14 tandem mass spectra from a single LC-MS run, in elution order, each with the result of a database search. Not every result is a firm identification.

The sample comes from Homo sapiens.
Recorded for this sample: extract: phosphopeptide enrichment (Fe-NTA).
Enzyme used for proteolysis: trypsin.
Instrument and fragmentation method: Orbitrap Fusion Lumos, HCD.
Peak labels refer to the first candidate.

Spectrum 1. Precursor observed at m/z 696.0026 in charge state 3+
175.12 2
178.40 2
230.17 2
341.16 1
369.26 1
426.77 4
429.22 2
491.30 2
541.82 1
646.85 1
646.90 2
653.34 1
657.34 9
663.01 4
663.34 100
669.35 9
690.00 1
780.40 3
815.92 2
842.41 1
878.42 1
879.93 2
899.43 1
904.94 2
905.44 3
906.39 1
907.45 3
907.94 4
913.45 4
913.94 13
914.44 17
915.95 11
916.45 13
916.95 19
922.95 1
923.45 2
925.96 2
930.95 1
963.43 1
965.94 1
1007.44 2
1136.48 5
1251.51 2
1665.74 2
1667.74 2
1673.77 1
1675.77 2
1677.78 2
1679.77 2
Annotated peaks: 175.12 is y1+ | 369.26 is b1++ | 426.77 is b2++ | 491.30 is b3++ | 541.82 is b4++ | 780.40 is b9++ | 815.92 is b10++ | 429.22 is y4-H3PO4+ | 906.39 is y9-H3PO4+ | 1007.44 is y10-H3PO4+ | 1136.48 is y11-H3PO4+ | 1251.51 is y12-H3PO4+ | 663.34 is precursor-H3PO4+++ | 690.00 is precursor-H2O+++
Proposed sequence: (tmtpro)-K(tmtpro)DETSSSSEANS(ph)R (confidence 98%)
Modified residues: a TMTpro tag on the N-terminus, a TMTpro tag on K1 and phosphorylation on S12
Chemical formula: C68[13C]14H139N20[15N]4O36P
Monoisotopic mass: 2084.9873 Da
Intensity explained: 47%
Backbone bonds with an ion: 7 of 12
Precursor neutral mass: 2084.986 Da

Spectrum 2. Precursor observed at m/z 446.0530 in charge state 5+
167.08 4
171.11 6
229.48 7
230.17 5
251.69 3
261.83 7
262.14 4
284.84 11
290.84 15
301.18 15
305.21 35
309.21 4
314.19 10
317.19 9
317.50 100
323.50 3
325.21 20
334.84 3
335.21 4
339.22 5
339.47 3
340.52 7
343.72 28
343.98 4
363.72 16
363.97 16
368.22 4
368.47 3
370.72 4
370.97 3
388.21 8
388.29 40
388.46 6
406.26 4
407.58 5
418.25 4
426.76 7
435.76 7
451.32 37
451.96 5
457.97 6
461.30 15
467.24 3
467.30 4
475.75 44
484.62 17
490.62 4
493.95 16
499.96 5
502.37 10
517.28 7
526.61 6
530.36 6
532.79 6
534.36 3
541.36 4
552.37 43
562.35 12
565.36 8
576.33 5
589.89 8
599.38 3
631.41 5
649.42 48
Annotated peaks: 451.32 is y1+ | 552.37 is y2+ | 649.42 is y3+ | 325.21 is y3++ | 541.36 is y4++ | 589.89 is y5++ | 309.21 is b2++ | 262.14 is b3+++ | 526.61 is b7+++ | 534.36 is y2-H2O+ | 631.41 is y3-H2O+ | 343.72 is b3-H3PO4++ | 475.75 is b5-H3PO4++ | 305.21 is cleaved tag
Proposed sequence: (tmtpro)-RRS(ph)PS(ph)PK(tmtpro)PTK(tmtpro) (confidence 99%)
Modified residues: a TMTpro tag on the N-terminus, phosphorylation on S3, phosphorylation on S5, a TMTpro tag on K7 and a TMTpro tag on K10
Chemical formula: C73[13C]21H165N21[15N]6O29P2
Monoisotopic mass: 2225.2268 Da
Intensity explained: 38%
Backbone bonds with an ion: 7 of 9
Precursor neutral mass: 2225.229 Da

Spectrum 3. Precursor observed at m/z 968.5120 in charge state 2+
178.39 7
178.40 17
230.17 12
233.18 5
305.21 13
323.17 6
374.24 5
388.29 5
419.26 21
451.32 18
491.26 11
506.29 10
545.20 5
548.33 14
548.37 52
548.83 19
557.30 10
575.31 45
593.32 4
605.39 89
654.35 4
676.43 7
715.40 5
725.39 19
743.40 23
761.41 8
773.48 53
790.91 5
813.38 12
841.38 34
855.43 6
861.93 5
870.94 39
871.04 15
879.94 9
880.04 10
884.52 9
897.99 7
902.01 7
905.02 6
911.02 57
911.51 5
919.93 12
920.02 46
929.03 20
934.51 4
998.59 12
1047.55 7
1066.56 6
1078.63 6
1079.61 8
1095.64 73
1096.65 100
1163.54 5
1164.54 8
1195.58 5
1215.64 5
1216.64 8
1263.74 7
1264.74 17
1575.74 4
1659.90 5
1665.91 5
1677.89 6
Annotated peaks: 451.32 is y1+ | 605.39 is y3+ | 676.43 is y4+ | 773.48 is y5+ | 998.59 is y7+ | 1095.64 is y8+ | 548.33 is y8++ | 1263.74 is y10+ | 419.26 is b1+ | 506.29 is b2+ | 841.38 is b5+ | 1163.54 is b8+ | 884.52 is y6-NH3+ | 1078.63 is y8-NH3+ | 575.31 is b3-H3PO4+ | 743.40 is b5-H3PO4+ | 813.38 is a5+ | 323.17 is int PPQ | 491.26 is int PAPPQ | 305.21 is cleaved tag | 548.83 is y8++ M+1
Proposed sequence: (tmtpro)-NSS(ph)PAPPQPAPGK(tmtpro) (confidence 95%)
Modified residues: a TMTpro tag on the N-terminus, phosphorylation on S3 and a TMTpro tag on K13
Chemical formula: C70[13C]14H137N18[15N]4O27P
Monoisotopic mass: 1935.0112 Da
Intensity explained: 45%
Backbone bonds with an ion: 9 of 12
Precursor neutral mass: 1935.009 Da

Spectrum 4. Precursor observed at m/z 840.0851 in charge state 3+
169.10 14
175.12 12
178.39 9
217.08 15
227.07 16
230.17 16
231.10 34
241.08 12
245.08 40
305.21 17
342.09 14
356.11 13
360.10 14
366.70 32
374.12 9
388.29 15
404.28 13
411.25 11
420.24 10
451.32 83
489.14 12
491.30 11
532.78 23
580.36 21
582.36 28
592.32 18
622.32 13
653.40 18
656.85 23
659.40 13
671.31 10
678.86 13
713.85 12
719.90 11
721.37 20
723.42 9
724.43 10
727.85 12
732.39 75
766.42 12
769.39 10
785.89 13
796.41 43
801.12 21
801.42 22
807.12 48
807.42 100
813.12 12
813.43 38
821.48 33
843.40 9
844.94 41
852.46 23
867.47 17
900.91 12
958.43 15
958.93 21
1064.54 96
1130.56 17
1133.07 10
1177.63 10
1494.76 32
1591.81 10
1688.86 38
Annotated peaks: 175.12 is y1+ | 723.42 is y6+ | 852.46 is y7+ | 1064.54 is y9+ | 532.78 is y9++ | 1177.63 is y10+ | 1494.76 is y13+ | 1591.81 is y14+ | 796.41 is y14++ | 1688.86 is y15+ | 844.94 is y15++ | 420.24 is b1+ | 671.31 is b9++ | 727.85 is b10++ | 732.39 is b4-H3PO4+ | 366.70 is b4-H3PO4++ | 622.32 is b9-H3PO4++ | 678.86 is b10-H3PO4++ | 807.42 is precursor-H3PO4+++ | 217.08 is int DE-CO | 227.07 is int DE-H2O | 245.08 is int DE | 305.21 is cleaved tag
Proposed sequence: (tmtpro)-DRSS(ph)PPPGYIPDELHQVAR (confidence 98%)
Modified residues: a TMTpro tag on the N-terminus and phosphorylation on S4
Chemical formula: C101[13C]7H170N29[15N]2O36P
Monoisotopic mass: 2517.2338 Da
Intensity explained: 48%
Backbone bonds with an ion: 9 of 18
Precursor neutral mass: 2517.233 Da

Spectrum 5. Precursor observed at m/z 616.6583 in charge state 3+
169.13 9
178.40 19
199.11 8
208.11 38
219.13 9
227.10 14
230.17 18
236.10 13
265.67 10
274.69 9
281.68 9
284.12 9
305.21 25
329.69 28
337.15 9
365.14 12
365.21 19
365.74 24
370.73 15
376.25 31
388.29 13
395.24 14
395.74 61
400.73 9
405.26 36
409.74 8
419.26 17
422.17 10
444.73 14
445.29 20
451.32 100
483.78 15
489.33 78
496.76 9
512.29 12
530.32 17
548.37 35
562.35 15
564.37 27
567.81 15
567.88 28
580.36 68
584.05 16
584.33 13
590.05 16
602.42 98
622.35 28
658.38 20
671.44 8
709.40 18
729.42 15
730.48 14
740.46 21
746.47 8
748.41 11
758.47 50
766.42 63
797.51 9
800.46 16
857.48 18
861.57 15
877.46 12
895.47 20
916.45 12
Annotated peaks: 451.32 is y1+ | 580.36 is y2+ | 709.40 is y3+ | 766.42 is y4+ | 895.47 is y5+ | 496.76 is y6++ | 376.25 is b1+ | 489.33 is b2+ | 602.42 is b3+ | 562.35 is y2-H2O+ | 281.68 is y2-H2O++ | 748.41 is y4-H2O+ | 877.46 is y5-H2O+ | 671.44 is b4-H2O+ | 758.47 is b5-H3PO4+ | 199.11 is int PE-CO | 227.10 is int PE | 284.12 is int PEG | 305.21 is cleaved tag
Proposed sequence: (tmtpro)-ALLSS(ph)PEGEEK(tmtpro) (confidence 75%); (tmtpro)-ALLS(ph)SPEGEEK(tmtpro) (confidence 25%)
Precursor neutral mass: 1846.953 Da

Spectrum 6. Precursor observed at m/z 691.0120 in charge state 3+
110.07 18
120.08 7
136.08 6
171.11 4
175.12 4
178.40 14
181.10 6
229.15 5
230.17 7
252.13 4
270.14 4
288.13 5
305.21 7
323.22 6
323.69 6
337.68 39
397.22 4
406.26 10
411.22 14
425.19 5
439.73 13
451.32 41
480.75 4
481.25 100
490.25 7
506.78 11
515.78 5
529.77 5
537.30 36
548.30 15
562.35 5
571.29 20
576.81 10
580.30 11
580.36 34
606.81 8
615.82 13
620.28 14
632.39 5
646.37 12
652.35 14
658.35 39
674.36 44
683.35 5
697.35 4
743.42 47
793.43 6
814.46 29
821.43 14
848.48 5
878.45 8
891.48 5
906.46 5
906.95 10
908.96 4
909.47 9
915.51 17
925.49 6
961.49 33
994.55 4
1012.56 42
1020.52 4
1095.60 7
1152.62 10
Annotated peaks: 451.32 is y1+ | 580.36 is y2+ | 743.42 is y3+ | 814.46 is y4+ | 915.51 is y5+ | 1012.56 is y6+ | 506.78 is y6++ | 406.26 is b1+ | 537.30 is b2+ | 674.36 is b3+ | 337.68 is b3++ | 821.43 is b4+ | 411.22 is b4++ | 878.45 is b5+ | 439.73 is b5++ | 562.35 is y2-H2O+ | 994.55 is y6-H2O+ | 1095.60 is y7-H3PO4+ | 548.30 is y7-H3PO4++ | 1152.62 is y8-H3PO4+ | 576.81 is y8-H3PO4++ | 961.49 is b6-H3PO4+ | 481.25 is b6-H3PO4++ | 529.77 is b7-H3PO4++ | 580.30 is b8-H3PO4++ | 620.28 is b8-H2O++ | 615.82 is b9-H3PO4++ | 697.35 is b10-H3PO4++ | 646.37 is a3+ | 793.43 is a4+ | 658.35 is precursor-H3PO4+++ | 252.13 is int PTA-H2O | 270.14 is int PTA | 110.07 is imm(H) | 120.08 is imm(F) | 136.08 is imm(Y) | 305.21 is cleaved tag
Proposed sequence: (tmtpro)-TMHFGT(ph)PTAYEK(tmtpro) (confidence 99%)
Modified residues: a TMTpro tag on the N-terminus, phosphorylation on T6 and a TMTpro tag on K12
Chemical formula: C78[13C]14H142N17[15N]4O28PS
Monoisotopic mass: 2070.0143 Da
Intensity explained: 80%
Backbone bonds with an ion: 11 of 11
Precursor neutral mass: 2070.014 Da

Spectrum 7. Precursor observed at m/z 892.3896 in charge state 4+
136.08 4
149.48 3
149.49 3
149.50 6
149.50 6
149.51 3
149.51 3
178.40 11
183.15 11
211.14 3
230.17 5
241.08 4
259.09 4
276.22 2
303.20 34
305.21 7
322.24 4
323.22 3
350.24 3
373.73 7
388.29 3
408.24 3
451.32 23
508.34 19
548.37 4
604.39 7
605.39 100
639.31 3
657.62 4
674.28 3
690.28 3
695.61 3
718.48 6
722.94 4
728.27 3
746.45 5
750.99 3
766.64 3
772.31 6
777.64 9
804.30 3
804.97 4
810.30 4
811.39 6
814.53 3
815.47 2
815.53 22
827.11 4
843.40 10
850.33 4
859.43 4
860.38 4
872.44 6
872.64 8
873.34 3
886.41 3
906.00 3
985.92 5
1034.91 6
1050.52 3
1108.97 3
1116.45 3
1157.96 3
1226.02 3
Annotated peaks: 451.32 is y1+ | 508.34 is y2+ | 605.39 is y3+ | 303.20 is y3++ | 718.48 is y4+ | 815.53 is y5+ | 746.45 is b4+ | 373.73 is b4++ | 722.94 is b15+++ | 815.47 is b5-H3PO4+ | 408.24 is b5-H3PO4++ | 639.31 is b9-H3PO4++ | 1034.91 is b15-H3PO4++ | 1116.45 is b16-H3PO4++ | 183.15 is int PL-CO | 211.14 is int PL | 136.08 is imm(Y) | 305.21 is cleaved tag
Proposed sequence: (tmtpro)-GRLDS(ph)SEMDHS(ph)ENEDYTM(ox)SSPLPGK(tmtpro) (confidence 60%); (tmtpro)-GRLDSS(ph)EMDHS(ph)ENEDYTM(ox)SSPLPGK(tmtpro) (confidence 10%); (tmtpro)-GRLDS(ph)S(ph)EMDHSENEDYTM(ox)SSPLPGK(tmtpro) (confidence 10%)
Precursor neutral mass: 3565.529 Da

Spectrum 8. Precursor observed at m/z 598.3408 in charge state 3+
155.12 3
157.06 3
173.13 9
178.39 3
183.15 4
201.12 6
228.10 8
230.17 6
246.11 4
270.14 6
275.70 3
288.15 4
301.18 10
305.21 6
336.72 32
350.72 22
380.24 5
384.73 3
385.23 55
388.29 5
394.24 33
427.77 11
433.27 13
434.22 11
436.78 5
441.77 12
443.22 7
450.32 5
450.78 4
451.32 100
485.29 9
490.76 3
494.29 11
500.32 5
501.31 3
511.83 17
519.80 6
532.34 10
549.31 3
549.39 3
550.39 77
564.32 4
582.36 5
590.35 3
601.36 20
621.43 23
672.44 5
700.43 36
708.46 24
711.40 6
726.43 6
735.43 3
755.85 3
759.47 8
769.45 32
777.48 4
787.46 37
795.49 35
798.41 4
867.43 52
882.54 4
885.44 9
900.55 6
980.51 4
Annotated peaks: 451.32 is y1+ | 550.39 is y2+ | 275.70 is y2++ | 621.43 is y3+ | 708.46 is y4+ | 795.49 is y5+ | 433.27 is b1+ | 532.34 is b2+ | 798.41 is b4+ | 885.44 is b5+ | 777.48 is y5-H2O+ | 601.36 is b3-H3PO4+ | 700.43 is b4-H3PO4+ | 787.46 is b5-H3PO4+ | 867.43 is b5-H2O+ | 900.55 is b6-H3PO4+ | 980.51 is b6-H2O+ | 173.13 is int SI-CO | 201.12 is int SI | 228.10 is int SSA-H2O | 246.11 is int SSA | 270.14 is int SIS-H2O | 288.15 is int SIS | 305.21 is cleaved tag
Proposed sequence: (tmtpro)-QVS(ph)VSISSAVK(tmtpro) (confidence 99%)
Modified residues: a TMTpro tag on the N-terminus, phosphorylation on S3 and a TMTpro tag on K11
Chemical formula: C63[13C]14H136N15[15N]4O26P
Monoisotopic mass: 1791.9993 Da
Intensity explained: 57%
Backbone bonds with an ion: 9 of 10
Precursor neutral mass: 1792.001 Da

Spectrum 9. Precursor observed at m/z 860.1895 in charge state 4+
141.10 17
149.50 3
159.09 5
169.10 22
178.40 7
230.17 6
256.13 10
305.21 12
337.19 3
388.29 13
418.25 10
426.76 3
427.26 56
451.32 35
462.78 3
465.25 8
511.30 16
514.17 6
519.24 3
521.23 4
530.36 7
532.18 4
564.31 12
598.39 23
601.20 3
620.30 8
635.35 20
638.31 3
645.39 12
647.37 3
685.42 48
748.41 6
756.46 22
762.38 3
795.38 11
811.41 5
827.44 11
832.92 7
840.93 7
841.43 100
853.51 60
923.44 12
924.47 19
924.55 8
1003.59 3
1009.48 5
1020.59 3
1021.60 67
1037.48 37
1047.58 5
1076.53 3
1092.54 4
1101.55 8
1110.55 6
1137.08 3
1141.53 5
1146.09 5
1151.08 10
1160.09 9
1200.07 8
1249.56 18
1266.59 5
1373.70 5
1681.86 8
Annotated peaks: 451.32 is y1+ | 598.39 is y2+ | 685.42 is y3+ | 756.46 is y4+ | 853.51 is y5+ | 427.26 is y5++ | 924.55 is y6+ | 462.78 is y6++ | 1021.60 is y7+ | 511.30 is y7++ | 465.25 is b1+ | 564.31 is b2+ | 635.35 is b3+ | 795.38 is b4+ | 923.44 is b5+ | 1037.48 is b6+ | 1249.56 is b8+ | 1681.86 is b9+ | 841.43 is b9++ | 418.25 is y5-H2O++ | 1003.59 is y7-H2O+ | 832.92 is b9-NH3++ | 924.47 is b11-H3PO4++ | 1110.55 is b15-H3PO4++ | 1160.09 is b16-H3PO4++ | 1200.07 is b16-H2O++ | 1009.48 is a6+ | 141.10 is int PA-CO | 169.10 is int PA | 256.13 is int PAS | 337.19 is int PAPA | 530.36 is int K(tmtpro)P | 645.39 is int PDK(tmtpro) | 305.21 is cleaved tag
Proposed sequence: (tmtpro)-C(cam)VAC(cam)QNPDK(tmtpro)PS(ph)PSTSVPAPASFK(tmtpro) (confidence 95%)
Modified residues: a TMTpro tag on the N-terminus, carbamidomethylation on C1, carbamidomethylation on C4, a TMTpro tag on K9, phosphorylation on S11 and a TMTpro tag on K23
Chemical formula: C128[13C]21H241N32[15N]6O47PS2
Monoisotopic mass: 3436.7342 Da
Intensity explained: 82%
Backbone bonds with an ion: 15 of 22
Precursor neutral mass: 3436.729 Da

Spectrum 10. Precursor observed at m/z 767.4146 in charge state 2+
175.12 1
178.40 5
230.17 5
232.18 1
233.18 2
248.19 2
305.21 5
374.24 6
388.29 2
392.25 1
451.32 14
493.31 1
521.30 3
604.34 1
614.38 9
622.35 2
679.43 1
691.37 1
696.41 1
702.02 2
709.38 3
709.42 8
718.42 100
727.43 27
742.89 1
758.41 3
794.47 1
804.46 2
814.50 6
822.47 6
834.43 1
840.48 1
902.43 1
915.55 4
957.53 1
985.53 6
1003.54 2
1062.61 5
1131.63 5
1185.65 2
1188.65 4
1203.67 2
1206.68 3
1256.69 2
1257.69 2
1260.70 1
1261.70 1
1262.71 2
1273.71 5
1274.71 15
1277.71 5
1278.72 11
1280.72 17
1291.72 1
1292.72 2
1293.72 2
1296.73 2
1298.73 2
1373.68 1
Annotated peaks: 451.32 is y1+ | 614.38 is y2+ | 814.50 is y4+ | 915.55 is y5+ | 1062.61 is y6+ | 521.30 is b2-H3PO4+ | 622.35 is b3-H3PO4+ | 709.38 is b4-H3PO4+ | 822.47 is b5-H3PO4+ | 902.43 is b5-H2O+ | 985.53 is b6-H3PO4+ | 718.42 is precursor-H3PO4++ | 758.41 is precursor-H2O++ | 305.21 is cleaved tag
Proposed sequence: (tmtpro)-S(ph)FTSLYK(tmtpro) (confidence 95%)
Modified residues: a TMTpro tag on the N-terminus, phosphorylation on S1 and a TMTpro tag on K7
Chemical formula: C56[13C]14H111N10[15N]4O21P
Monoisotopic mass: 1532.8137 Da
Intensity explained: 50%
Backbone bonds with an ion: 5 of 6
Precursor neutral mass: 1532.815 Da

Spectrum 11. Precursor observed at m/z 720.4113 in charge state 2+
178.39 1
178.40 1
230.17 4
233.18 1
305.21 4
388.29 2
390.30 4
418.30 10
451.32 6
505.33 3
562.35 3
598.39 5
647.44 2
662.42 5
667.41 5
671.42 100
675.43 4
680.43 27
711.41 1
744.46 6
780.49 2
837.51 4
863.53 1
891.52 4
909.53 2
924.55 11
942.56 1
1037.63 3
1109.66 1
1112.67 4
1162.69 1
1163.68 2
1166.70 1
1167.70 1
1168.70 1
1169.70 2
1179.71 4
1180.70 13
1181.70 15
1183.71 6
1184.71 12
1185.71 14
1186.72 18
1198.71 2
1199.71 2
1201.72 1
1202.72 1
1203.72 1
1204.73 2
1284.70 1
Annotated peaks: 451.32 is y1+ | 598.39 is y2+ | 418.30 is b1+ | 505.33 is b2+ | 562.35 is b3+ | 675.43 is b4+ | 667.41 is y3-H3PO4+ | 780.49 is y4-H3PO4+ | 837.51 is y5-H3PO4+ | 924.55 is y6-H3PO4+ | 744.46 is b5-H3PO4+ | 891.52 is b6-H3PO4+ | 390.30 is a1+ | 647.44 is a4+ | 671.42 is precursor-H3PO4++ | 711.41 is precursor-H2O++ | 305.21 is cleaved tag
Proposed sequence: (tmtpro)-LSGLS(ph)FK(tmtpro) (confidence 99%)
Modified residues: a TMTpro tag on the N-terminus, phosphorylation on S5 and a TMTpro tag on K7
Chemical formula: C51[13C]14H109N10[15N]4O19P
Monoisotopic mass: 1438.8082 Da
Intensity explained: 53%
Backbone bonds with an ion: 6 of 6
Precursor neutral mass: 1438.808 Da

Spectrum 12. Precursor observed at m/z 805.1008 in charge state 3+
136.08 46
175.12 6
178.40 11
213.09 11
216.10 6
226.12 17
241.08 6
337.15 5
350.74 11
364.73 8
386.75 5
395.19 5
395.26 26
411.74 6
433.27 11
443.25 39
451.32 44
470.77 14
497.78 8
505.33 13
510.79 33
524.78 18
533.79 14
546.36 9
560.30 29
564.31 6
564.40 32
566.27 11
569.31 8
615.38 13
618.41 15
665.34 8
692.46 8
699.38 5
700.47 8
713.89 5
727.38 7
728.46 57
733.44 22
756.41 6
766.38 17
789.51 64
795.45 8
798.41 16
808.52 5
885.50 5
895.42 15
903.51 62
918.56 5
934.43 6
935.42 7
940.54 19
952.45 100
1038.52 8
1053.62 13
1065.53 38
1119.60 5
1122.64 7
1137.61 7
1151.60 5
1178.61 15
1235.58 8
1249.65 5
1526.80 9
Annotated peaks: 451.32 is y1+ | 564.40 is y2+ | 692.46 is y3+ | 789.51 is y4+ | 395.26 is y4++ | 918.56 is y5+ | 433.27 is b1+ | 546.36 is b2+ | 1038.52 is b6+ | 1151.60 is b7+ | 386.75 is y4-NH3++ | 615.38 is b3-H3PO4+ | 728.46 is b4-H3PO4+ | 940.54 is b6-H3PO4+ | 1053.62 is b7-H3PO4+ | 1526.80 is b11-H3PO4+
Proposed sequence: (tmtpro)-QIS(ph)LPDLSQEEPQLK(tmtpro) (confidence 99%)
Modified residues: a TMTpro tag on the N-terminus, phosphorylation on S3 and a TMTpro tag on K15
Chemical formula: C91[13C]14H176N21[15N]4O36P
Monoisotopic mass: 2412.2799 Da
Intensity explained: 31%
Backbone bonds with an ion: 9 of 14
Precursor neutral mass: 2412.281 Da

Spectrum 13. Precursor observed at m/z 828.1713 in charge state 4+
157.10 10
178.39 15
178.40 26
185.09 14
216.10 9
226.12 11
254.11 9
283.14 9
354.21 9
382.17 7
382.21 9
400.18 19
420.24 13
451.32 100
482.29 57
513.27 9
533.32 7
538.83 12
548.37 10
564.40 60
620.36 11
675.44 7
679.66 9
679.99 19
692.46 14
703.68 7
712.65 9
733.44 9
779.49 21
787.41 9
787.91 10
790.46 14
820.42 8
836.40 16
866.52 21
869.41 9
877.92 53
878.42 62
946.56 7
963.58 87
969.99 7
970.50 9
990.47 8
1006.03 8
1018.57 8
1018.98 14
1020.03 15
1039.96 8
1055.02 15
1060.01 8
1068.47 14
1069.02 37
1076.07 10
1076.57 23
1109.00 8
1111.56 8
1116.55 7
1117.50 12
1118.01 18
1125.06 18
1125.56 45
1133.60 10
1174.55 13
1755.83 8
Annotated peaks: 451.32 is y1+ | 564.40 is y2+ | 692.46 is y3+ | 779.49 is y4+ | 866.52 is y5+ | 963.58 is y6+ | 482.29 is y6++ | 538.83 is y7++ | 420.24 is b1+ | 533.32 is b2+ | 620.36 is b3+ | 733.44 is b4+ | 790.46 is b5+ | 1018.57 is b7+ | 1133.60 is b8+ | 836.40 is b12++ | 1117.50 is b17++ | 675.44 is y3-NH3+ | 787.41 is b12-H3PO4++ | 877.92 is b13-H3PO4++ | 990.47 is b15-H3PO4++ | 1018.98 is b16-H3PO4++ | 1109.00 is b17-NH3++ | 1125.06 is b18-H3PO4++ | 157.10 is int GV | 185.09 is int PS | 216.10 is int TN | 226.12 is int PQ | 283.14 is int PQG | 382.21 is int PQGV | 400.18 is int PSSQ | 513.27 is int PSSQL | 787.91 is b12-H3PO4++ M+1 | 878.42 is b13-H3PO4++ M+1 | 1118.01 is b17++ M+1 | 1125.56 is b18-H3PO4++ M+1
Proposed sequence: (tmtpro)-DLSLGLDDS(ph)RTNT(ph)PQGVLPSSQLK(tmtpro) (confidence 80%); (tmtpro)-DLSLGLDDSRT(ph)NT(ph)PQGVLPSSQLK(tmtpro) (confidence 20%)
Precursor neutral mass: 3308.656 Da

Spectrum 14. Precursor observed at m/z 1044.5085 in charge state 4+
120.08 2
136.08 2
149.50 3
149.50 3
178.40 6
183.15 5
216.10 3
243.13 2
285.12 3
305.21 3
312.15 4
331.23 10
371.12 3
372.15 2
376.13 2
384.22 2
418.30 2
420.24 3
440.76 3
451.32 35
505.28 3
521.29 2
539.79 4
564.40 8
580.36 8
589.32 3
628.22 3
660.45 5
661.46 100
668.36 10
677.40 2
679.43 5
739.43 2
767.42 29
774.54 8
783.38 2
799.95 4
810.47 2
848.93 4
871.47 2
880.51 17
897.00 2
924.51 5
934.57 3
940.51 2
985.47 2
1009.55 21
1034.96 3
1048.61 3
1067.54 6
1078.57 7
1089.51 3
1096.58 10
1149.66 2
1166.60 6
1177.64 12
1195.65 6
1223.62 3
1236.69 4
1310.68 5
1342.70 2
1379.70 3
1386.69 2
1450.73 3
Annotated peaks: 451.32 is y1+ | 564.40 is y2+ | 661.46 is y3+ | 331.23 is y3++ | 774.54 is y4+ | 934.57 is y5+ | 1048.61 is y6+ | 1149.66 is y7+ | 1236.69 is y8+ | 420.24 is b1+ | 521.29 is b2+ | 668.36 is b3+ | 767.42 is b4+ | 880.51 is b5+ | 1009.55 is b6+ | 1096.58 is b7+ | 1195.65 is b8+ | 1310.68 is b9+ | 1078.57 is b7-H2O+ | 1177.64 is b8-H2O+ | 1379.70 is b10-H3PO4+ | 1450.73 is b11-H3PO4+ | 739.43 is a4+ | 216.10 is int NT | 243.13 is int LE | 376.13 is int TNC(cam) | 120.08 is imm(F) | 305.21 is cleaved tag
Proposed sequence: (tmtpro)-DTFVLESVDS(ph)ADEQFQNTNAETLSTNC(cam)IPIK(tmtpro) (confidence 95%)
Modified residues: a TMTpro tag on the N-terminus, phosphorylation on S10, carbamidomethylation on C27 and a TMTpro tag on K31
Chemical formula: C164[13C]14H283N40[15N]4O66PS
Monoisotopic mass: 4173.9950 Da
Intensity explained: 72%
Backbone bonds with an ion: 17 of 30
Precursor neutral mass: 4174.005 Da